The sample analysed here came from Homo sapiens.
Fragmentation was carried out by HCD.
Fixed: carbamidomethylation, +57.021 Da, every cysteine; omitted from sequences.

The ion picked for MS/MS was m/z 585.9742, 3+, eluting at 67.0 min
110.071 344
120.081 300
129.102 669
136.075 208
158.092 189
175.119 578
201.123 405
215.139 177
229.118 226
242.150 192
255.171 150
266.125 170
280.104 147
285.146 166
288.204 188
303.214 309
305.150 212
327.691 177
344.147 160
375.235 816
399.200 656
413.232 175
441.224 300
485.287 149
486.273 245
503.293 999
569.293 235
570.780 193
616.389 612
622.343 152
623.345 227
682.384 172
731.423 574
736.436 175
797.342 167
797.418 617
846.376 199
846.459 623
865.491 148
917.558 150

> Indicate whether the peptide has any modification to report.
No, nothing to report.

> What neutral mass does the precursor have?
In daltons, 1754.901, from (m/z − 1.00728) × 3.

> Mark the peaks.
110.07 -> imm. H, 120.08 -> imm. F, 158.09 -> y1-NH3, 175.12 -> y1, 201.12 -> internal SI, 229.12 -> internal LD, 242.15 -> internal QL, 266.13 -> internal HQ, 285.15 -> b4^2+, 288.20 -> y2, 344.15 -> internal DID, 375.24 -> y3, 399.20 -> b6^2+, 485.29 -> y4-H2O, 486.27 -> y4-NH3, 503.29 -> y4, 569.29 -> b4, 570.78 -> b9^2+, 616.39 -> y5, 682.38 -> b5, 797.42 -> b6

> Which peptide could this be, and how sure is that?
  RFHQLDIDDLQSIR - 0.99